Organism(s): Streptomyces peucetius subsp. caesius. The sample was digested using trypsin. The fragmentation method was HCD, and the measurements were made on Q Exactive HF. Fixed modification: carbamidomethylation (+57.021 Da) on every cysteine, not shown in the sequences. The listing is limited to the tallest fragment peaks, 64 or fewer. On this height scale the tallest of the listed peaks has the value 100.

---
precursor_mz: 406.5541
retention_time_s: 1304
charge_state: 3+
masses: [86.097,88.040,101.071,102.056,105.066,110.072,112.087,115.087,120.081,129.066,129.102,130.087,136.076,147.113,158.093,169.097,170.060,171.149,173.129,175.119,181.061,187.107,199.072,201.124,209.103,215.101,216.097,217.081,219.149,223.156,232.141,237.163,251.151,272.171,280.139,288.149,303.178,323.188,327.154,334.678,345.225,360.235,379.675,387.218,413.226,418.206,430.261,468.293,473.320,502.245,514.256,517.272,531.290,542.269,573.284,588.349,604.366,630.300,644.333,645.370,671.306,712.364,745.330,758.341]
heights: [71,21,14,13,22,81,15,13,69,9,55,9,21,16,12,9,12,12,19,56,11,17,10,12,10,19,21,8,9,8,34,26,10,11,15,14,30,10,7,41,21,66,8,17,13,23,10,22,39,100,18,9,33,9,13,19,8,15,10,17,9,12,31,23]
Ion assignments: 147.113 (y1); 360.235 (y3); 473.320 (y4); 237.163 (y4++); 588.349 (y5); 645.370 (y6); 323.188 (y6++); 288.149 (b2); 387.218 (b3); 502.245 (b4); 573.284 (b5); 630.300 (b6); 745.330 (b7); 129.102 (y1-H2O); 130.087 (y1-NH3); 86.097 (imm L/I); 88.040 (imm D); 112.087 (imm R-NH3)
Putative peptide: RMVDAGDIGRK
Assignment confidence: 99%
Formula: C49H88N18O16S; Monoisotopic mass: 1216.6346 Da; Precursor error: +4.8 ppm; Share of listed intensity explained: 39%; Protein match: 3-hydroxyacyl-CoA dehydrogenase family protein (OGH68_25120, A0ABY6IE16); Residues: 264-274; Observed mass: 1216.640 Da; Residues whose order the peaks leave open: R1-M2, G9-R10